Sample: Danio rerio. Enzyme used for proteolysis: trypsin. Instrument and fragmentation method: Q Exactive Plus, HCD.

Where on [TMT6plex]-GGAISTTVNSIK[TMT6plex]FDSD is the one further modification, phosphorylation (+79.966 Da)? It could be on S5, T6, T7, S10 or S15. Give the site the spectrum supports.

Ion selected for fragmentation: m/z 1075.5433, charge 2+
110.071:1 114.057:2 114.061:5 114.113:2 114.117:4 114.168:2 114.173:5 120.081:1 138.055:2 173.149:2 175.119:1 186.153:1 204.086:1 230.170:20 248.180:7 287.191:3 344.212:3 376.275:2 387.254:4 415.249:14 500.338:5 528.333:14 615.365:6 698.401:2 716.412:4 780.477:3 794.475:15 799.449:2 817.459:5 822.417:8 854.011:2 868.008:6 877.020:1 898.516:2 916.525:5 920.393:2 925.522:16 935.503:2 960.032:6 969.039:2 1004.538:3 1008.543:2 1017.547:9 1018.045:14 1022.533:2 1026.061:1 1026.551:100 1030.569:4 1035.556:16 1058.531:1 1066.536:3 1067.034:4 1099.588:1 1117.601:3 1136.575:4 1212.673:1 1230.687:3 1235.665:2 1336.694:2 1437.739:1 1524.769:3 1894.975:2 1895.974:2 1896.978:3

Placement on S15 fits b12^2 at 794.475, b13^2 at 868.008 and b14^2 at 925.522; placement on S10 does not. ion(s): b12^2 at 794.475, b13^2 at 868.008 and b14^2 at 925.522 | fits: S15 | does not fit: T7. Checked against b12^2 at 794.475, b13^2 at 868.008 and b14^2 at 925.522: S15 fits, no fit for T6. S15 bears the modification, and the peptide is [TMT6plex]-GGAISTTVNSIK[TMT6plex]FDS[Phospho]D.

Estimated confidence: very strong, 99%
Fragment ions:
immonium F	120.081
intact tag	230.170
b1	287.191
b2	344.212
a3	387.254
b3	415.249
a4	500.338
b4	528.333
b5	615.365
b6-H2O	698.401
b6	716.412
b12^2	794.475
b7-H2O	799.449
b7	817.459
y5-H3PO4	822.417
b13^2	868.008
b8-H2O	898.516
b8	916.525
y5	920.393
b14^2	925.522
y6-H3PO4	935.503
b15-H3PO4^2	960.032
y7-H3PO4	1022.533
precursor-H3PO4^2	1026.551
b9	1030.569
precursor-H2O^2	1066.536
precursor-NH3^2	1067.034
b10-H2O	1099.588
b10	1117.601
y8-H3PO4	1136.575
b11-H2O	1212.673
b11	1230.687
y10-H3PO4	1336.694
y11-H3PO4	1437.739
y12-H3PO4	1524.769